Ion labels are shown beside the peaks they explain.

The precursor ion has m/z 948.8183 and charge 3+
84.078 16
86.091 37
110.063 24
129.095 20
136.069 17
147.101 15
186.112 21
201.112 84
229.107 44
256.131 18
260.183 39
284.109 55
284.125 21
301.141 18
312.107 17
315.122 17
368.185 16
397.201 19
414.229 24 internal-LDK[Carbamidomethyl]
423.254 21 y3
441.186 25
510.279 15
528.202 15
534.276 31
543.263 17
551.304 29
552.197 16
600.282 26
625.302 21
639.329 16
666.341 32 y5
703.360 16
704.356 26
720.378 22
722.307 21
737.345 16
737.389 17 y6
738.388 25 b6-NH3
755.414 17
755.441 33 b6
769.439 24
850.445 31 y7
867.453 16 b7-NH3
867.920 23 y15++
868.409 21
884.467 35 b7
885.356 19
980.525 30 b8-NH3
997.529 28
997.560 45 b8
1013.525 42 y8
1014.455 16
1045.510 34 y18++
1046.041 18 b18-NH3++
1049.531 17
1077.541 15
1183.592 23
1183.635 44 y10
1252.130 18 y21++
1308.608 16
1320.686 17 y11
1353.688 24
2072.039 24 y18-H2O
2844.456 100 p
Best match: DILDK[Carbamidomethyl]IELIGNENHGLYLADQYIK - 15%; alternatively [Carbamidomethyl]-DILDKIELIGNENHGLYLADQYIK - 10%; alternatively DILD[Carbamidomethyl]KIELIGNENHGLYLADQYIK - 10%
The fragments leave the site open.

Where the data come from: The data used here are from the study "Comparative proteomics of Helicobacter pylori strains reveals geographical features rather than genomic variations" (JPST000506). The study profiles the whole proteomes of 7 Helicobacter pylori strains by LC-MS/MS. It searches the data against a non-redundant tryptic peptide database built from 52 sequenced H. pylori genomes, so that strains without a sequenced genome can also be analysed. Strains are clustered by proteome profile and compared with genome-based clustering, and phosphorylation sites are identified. Conditions of this sample: organism: Helicobacter pylori. enzyme=trypsin.